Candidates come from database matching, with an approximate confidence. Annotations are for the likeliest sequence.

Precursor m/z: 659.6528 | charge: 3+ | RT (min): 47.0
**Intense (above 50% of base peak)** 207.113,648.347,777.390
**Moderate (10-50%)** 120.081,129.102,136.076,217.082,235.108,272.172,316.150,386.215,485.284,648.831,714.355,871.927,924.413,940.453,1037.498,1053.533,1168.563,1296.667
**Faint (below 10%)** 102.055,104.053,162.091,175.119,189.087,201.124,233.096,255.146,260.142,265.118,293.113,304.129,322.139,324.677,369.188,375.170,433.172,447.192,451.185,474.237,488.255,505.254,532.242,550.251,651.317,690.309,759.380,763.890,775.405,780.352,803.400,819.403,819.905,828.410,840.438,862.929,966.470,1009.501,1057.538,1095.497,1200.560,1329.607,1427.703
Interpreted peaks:
102.06	E immonium
104.05	M immonium
120.08	F immonium
136.08	Y immonium
175.12	y1+
189.09	int(SE-CO)
207.11	a2+
217.08	int(SE)
235.11	b2+
255.15	y2-NH3+
260.14	int(MK)
265.12	int(YE-CO)
272.17	y2+
293.11	int(YE)
304.13	b3-H2O+
316.15	int(SEV)
322.14	b3+
324.68	y5++
369.19	y3-NH3+
375.17	int(MKD)
386.22	y3+
433.17	b4-H2O+
447.19	int(SEVM)
451.19	b4+
474.24	int(VMKD)
485.28	y4+
488.26	int(EVMK)
532.24	b5-H2O+
550.25	b5+
648.35	y5+
648.83	y10++
714.36	y11++
759.38	y6-H2O+
763.89	y12++
777.39	y6+
819.40	y13-H2O++
819.91	y13-NH3++
828.41	y13++
862.93	y14-H2O++
871.93	y14++
924.41	b8+
940.45	y7+
1009.50	a9+
1037.50	b9+
1053.53	y8+
1168.56	y9+
1200.56	b10+
1296.67	y10+
1329.61	b11+
1427.70	y11+
Candidates: {"SFSEVMKDLYEYVNPR": "confident"}
Modifications: none
Mass error: +0.8 ppm
Explained intensity: 91%
Bonds covered: 14 of 15
Protein: Ribonucleoside-diphosphate reductase (Celly_1670, F0RAT8)
Residues: 92-107
Stretches of unproven order: S1-F2

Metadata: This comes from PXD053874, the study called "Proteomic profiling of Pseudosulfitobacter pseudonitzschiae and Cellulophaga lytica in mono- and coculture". The study's record names Cellulophaga lytica and Pseudosulfitobacter pseudonitzschiae. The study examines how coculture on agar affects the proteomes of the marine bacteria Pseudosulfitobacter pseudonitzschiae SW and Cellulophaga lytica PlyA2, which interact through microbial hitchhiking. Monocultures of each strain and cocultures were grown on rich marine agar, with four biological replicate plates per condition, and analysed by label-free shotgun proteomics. Experimental condition: material: cells from agar colonies; medium: RMAR agar (1.2% agar). Digestion: trypsin. Mass spectrometer: Orbitrap Exploris 480. Fragmentation method: HCD.